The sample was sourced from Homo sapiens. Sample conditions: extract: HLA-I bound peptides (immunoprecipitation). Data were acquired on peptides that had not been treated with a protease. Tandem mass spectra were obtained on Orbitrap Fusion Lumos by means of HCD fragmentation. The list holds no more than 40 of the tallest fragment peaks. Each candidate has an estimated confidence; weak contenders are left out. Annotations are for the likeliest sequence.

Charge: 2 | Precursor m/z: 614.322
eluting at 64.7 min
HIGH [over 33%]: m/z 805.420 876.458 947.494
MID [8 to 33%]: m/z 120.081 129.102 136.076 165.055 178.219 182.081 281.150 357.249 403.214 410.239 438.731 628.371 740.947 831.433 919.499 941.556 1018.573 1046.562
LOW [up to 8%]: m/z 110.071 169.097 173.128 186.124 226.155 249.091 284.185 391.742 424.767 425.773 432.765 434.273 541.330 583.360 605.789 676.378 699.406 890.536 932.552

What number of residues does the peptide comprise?
Peptide length = 11 residues.

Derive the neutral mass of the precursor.
1226.629 Da, where the mass equals 2 times (m/z − 1.00728).

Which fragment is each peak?
120.081 [immonium F]; 136.076 [immonium Y]; 182.081 [y1]; 281.150 [y2]; 403.214 [b7++]; 438.731 [b8++]; 676.378 [b6]; 805.420 [b7]; 876.458 [b8]; 919.499 [a9]; 947.494 [b9]; 1018.573 [a10]; 1046.562 [b10]

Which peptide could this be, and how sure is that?
RLFSTAEAAVY
How sure: 99%

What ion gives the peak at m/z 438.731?
The ion b8++ gives the peak at m/z 438.731; it corresponds to the first 8 residues (RLFSTAEA), charge 2+.

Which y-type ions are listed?
y1 and y2.

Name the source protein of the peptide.
Cyclin-G-associated kinase (GAK, O14976), residues 527 to 537.